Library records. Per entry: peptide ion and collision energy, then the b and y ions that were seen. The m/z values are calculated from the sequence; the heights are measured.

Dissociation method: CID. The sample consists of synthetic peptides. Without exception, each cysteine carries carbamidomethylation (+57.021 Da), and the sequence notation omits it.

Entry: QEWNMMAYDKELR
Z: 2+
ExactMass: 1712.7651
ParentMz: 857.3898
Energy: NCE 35
mzs: [1456.671,1426.577,1270.592,1169.439,1156.549,1025.508,894.468,823.431,820.312,793.361,728.839,660.367,545.341,417.246,288.203]
intensities: [0.182,0.182,0.364,0.182,0.364,0.818,0.818,0.636,0.091,0.091,1.000,0.364,0.727,0.091,0.364]
assignment: ["y11+","b11+","y10+","b9+","y9+","y8+","y7+","y6+","b6+","y12++","y11++","y5+","y4+","y3+","y2+"]

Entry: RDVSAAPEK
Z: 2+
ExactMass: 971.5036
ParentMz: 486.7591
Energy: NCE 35
mzs: [826.405,816.410,701.383,697.363,602.314,600.310,529.273,515.282,458.236,444.245,413.706,408.709,373.208,371.204,300.659,276.155,272.135,258.145,147.113]
intensities: [0.380,0.020,0.070,0.020,0.050,1.000,0.130,0.020,0.090,0.110,0.020,0.040,0.450,0.030,0.020,0.020,0.040,0.030,0.050]
assignment: ["b8+","y8+","y7+","b7+","y6+","b6+","b5+","y5+","b4+","y4+","b8++","y8++","y3+","b3+","b6++","y2+","b2+","y5++","y1+"]

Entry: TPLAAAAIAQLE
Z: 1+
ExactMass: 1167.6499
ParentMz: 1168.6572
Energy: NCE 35
mzs: [1021.604,908.520,780.461,715.398,709.424,644.361,596.340,573.324,525.303]
intensities: [1.000,0.270,0.210,0.010,0.200,0.010,0.070,0.020,0.020]
assignment: ["b11+","b10+","b9+","y7+","b8+","y6+","b7+","y5+","b6+"]

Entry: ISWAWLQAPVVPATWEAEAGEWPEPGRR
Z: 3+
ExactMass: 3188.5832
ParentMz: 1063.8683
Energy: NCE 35
mzs: [1483.692,1366.683,1273.643,1251.688,1217.101,1154.570,1153.072,1117.553,1083.533,1053.552,1026.512,969.958,956.499,897.469,885.462,757.403,644.319,513.759,485.294,458.240]
intensities: [0.020,0.160,0.350,0.020,0.380,0.370,0.490,1.000,0.010,0.020,0.010,0.090,0.090,0.010,0.040,0.050,0.030,0.030,0.020,0.020]
assignment: ["y13+","y24++","y23++","b11+","y22++","y10+","y21++","y20++","y9+","b9+","y8+","y17++","b8+","y7+","b7+","b6+","b5+","y8++","y4+","b4+"]

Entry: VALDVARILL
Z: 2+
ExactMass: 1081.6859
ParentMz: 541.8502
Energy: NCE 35
mzs: [983.625,951.599,912.588,838.515,799.504,725.430,684.477,585.408,569.329,514.371,498.292,492.316,476.303,456.797,419.761,400.255,399.224,363.219,358.270,284.197,245.186,171.113]
intensities: [0.020,0.180,0.140,0.640,0.130,0.120,0.100,0.200,0.070,0.340,0.280,0.050,1.000,0.180,0.490,0.030,0.090,0.050,0.050,0.030,0.090,0.030]
assignment: ["y9+","b9+","y8+","b8+","y7+","b7+","y6+","y5+","b6+","y4+","b5+","y9++","b9++","y8++","b8++","y7++","b4+","b7++","y3+","b3+","y2+","b2+"]

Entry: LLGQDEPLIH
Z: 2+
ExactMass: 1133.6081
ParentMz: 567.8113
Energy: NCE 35
mzs: [1021.531,979.546,908.447,851.426,723.367,608.340,527.282,511.269,479.298,454.727,426.217,412.255,284.197,269.161,227.175]
intensities: [0.087,0.348,0.304,0.217,0.391,0.304,0.261,0.609,0.174,1.000,0.043,0.261,0.435,0.087,0.130]
assignment: ["y9+","b9+","y8+","y7+","y6+","y5+","b5+","y9++","y4+","y8++","y7++","b4+","b3+","y2+","b2+"]

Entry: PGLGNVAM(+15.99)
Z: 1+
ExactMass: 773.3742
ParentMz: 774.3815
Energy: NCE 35
mzs: [677.329,620.307,609.336,538.298,507.223,450.202,439.230,336.159,325.187,268.166,237.090]
intensities: [0.100,0.120,1.000,0.900,0.060,0.030,0.210,0.020,0.070,0.040,0.030]
assignment: ["y7+","y6+","b7+","b6+","y5+","y4+","b5+","y3+","b4+","b3+","y2+"]

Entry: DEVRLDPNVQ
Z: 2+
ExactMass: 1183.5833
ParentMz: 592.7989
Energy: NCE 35
mzs: [1038.521,940.521,939.453,841.453,825.410,728.357,685.352,613.330,572.267,519.764,500.246,470.230,457.241,360.188,246.145,245.077]
intensities: [1.000,0.070,0.170,0.030,0.020,0.740,0.040,0.130,0.130,0.790,0.060,0.080,0.660,0.010,0.080,0.030]
assignment: ["b9+","y8+","b8+","y7+","b7+","b6+","y6+","b5+","y5+","b9++","b4+","b8++","y4+","y3+","y2+","b2+"]

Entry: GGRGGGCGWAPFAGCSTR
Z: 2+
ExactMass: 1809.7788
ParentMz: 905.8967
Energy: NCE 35
mzs: [1636.674,1540.642,1535.627,1483.620,1448.595,1426.599,1369.578,1288.564,1231.542,1209.547,1160.505,1152.526,1013.437,966.446,916.384,895.409,877.386,848.875,845.347,818.841,798.356,770.825,768.317,742.314,724.801,713.803,685.292,659.268,651.288,644.786,616.275,602.246,580.756,580.251,576.766,523.229,442.216,363.199,328.173,276.167,271.151]
intensities: [0.152,0.413,0.043,0.087,0.043,0.065,0.087,0.065,0.304,0.348,0.196,0.196,0.043,0.630,0.478,1.000,0.196,0.239,0.478,0.152,0.304,0.043,0.065,0.043,0.065,0.065,0.087,0.087,0.239,0.043,0.043,0.109,0.022,0.217,0.043,0.043,0.065,0.043,0.022,0.022,0.022]
assignment: ["b17+","y15+","b16+","y14+","b15+","y13+","y12+","b14+","b13+","y11+","b12+","y10+","b11+","y9+","b10+","y8+","y17++","y16++","b9+","b17++","y7+","y15++","b16++","y14++","b15++","y13++","y12++","b8+","y6+","b14++","b13++","b7+","b12++","y5+","y10++","y4+","b6+","y3+","b4+","y2+","b3+"]

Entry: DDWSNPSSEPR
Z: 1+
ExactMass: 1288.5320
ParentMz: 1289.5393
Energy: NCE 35
mzs: [1174.512,1059.485,873.406,786.374,672.331]
intensities: [0.380,1.000,0.020,0.020,0.050]
assignment: ["y10+","y9+","y8+","y7+","y6+"]

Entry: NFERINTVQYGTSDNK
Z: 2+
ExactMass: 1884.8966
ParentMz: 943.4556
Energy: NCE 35
mzs: [1739.798,1625.755,1624.792,1510.729,1423.696,1339.649,1322.649,1265.627,1226.565,1112.522,1102.564,1011.474,974.505,912.406,886.434,875.437,870.403,813.381,812.900,784.347,774.389,755.868,748.379,712.352,660.346,633.317,621.284,564.262,551.786,547.262,506.241,463.215,456.707,391.161,376.183]
intensities: [0.087,1.000,0.022,0.109,0.239,0.087,0.217,0.739,0.152,0.109,1.000,0.152,0.804,0.674,0.152,0.283,0.043,0.087,0.152,0.609,0.174,0.022,0.239,0.087,0.152,0.043,0.348,0.152,0.043,0.174,0.043,0.065,0.022,0.065,0.087]
assignment: ["b15+","b14+","y14+","b13+","b12+","y12+","b11+","b10+","y11+","y10+","b9+","y9+","b8+","y8+","y15++","b7+","b15++","b14++","y14++","y7+","b6+","b13++","y13++","b12++","b5+","b10++","y6+","y5+","b9++","b4+","y9++","y4+","y8++","b3+","y3+"]

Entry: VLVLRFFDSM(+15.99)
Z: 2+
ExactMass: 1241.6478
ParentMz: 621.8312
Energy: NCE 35
mzs: [1077.609,1030.503,990.577,931.434,875.550,818.350,728.482,662.249,581.413,572.297,539.308,515.181,466.221,425.312,409.679,368.112,312.228,253.085,213.160]
intensities: [0.220,0.690,0.490,0.460,1.000,0.380,0.230,0.390,0.540,0.090,0.090,0.400,0.010,0.070,0.010,0.320,0.160,0.180,0.190]
assignment: ["b9+","y8+","b8+","y7+","b7+","y6+","b6+","y5+","b5+","y9++","b9++","y4+","y7++","b4+","y6++","y3+","b3+","y2+","b2+"]